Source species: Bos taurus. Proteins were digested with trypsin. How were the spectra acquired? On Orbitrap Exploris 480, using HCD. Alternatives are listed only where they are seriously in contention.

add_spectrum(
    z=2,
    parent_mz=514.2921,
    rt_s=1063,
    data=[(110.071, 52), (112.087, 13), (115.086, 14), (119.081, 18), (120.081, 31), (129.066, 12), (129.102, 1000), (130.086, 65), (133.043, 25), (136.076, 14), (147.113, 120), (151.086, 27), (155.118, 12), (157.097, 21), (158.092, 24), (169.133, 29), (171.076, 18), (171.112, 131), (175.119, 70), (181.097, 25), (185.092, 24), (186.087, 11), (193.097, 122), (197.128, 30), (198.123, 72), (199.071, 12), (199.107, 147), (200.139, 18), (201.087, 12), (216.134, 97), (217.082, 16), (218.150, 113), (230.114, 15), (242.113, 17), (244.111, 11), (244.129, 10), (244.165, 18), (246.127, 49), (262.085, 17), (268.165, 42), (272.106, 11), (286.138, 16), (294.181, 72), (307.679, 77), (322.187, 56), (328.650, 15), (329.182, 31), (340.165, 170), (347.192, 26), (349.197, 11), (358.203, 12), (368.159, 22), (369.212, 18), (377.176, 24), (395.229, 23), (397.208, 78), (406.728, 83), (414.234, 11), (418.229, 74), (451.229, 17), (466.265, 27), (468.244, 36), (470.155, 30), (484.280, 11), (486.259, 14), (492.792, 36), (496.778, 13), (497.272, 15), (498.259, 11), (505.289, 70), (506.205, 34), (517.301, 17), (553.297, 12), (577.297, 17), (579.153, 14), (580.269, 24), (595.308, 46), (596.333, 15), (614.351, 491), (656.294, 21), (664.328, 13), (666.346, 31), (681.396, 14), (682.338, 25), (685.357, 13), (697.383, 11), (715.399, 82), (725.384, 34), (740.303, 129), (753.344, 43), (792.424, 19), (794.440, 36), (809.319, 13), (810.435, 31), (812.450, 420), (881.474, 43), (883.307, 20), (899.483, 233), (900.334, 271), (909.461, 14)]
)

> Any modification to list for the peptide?
Nope.

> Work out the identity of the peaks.
ion	m/z
y1 +K	147.113
y2 +A	218.150
y3 +E	347.192
y4 +A	418.229
y5 +V	517.301
y6 +P	614.351
y6^2	307.679
y7 +T	715.399
y7^2	358.203
y8 +P	812.450
y8^2	406.728
y9 +S	899.483
b2 +KS	216.134
b4 +PT	414.234
b7 +PVA	681.396
b8 +E	810.435
b9 +A	881.474
y1-18	129.102
y1-17	130.086
y2-18	200.139
y3-18	329.182
y7-18	697.383
y7-18^2	349.197
y8-18	794.440
b2-18	198.123
b2-17	199.107
b4-17	397.208
b8-18	792.424
precursor-18^2	505.289
SP-28 internal	157.097
PV-28 internal	169.133
VA internal	171.112
SP internal	185.092
PV internal	197.128
AE internal	201.087
PVA internal	268.165
SPT internal	286.138
TPVA internal	369.212
PTPV internal	395.229
PTPVA internal	466.265
PVAEA internal	468.244
PTPVAE internal	595.308

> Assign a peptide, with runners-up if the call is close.
- KSPTPVAEAK: 99%

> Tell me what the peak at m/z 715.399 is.
m/z 715.399 = y7; the last 7 residues (TPVAEAK), charge 1+.

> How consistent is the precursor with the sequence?
The theoretical m/z is 514.2928, which gives an error of -1.3 ppm.

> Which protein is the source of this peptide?
Microtubule associated protein 1B (MAP1B, A0A3Q1MTY6), residues 741 to 750.

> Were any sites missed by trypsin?
After K1; 1 in total.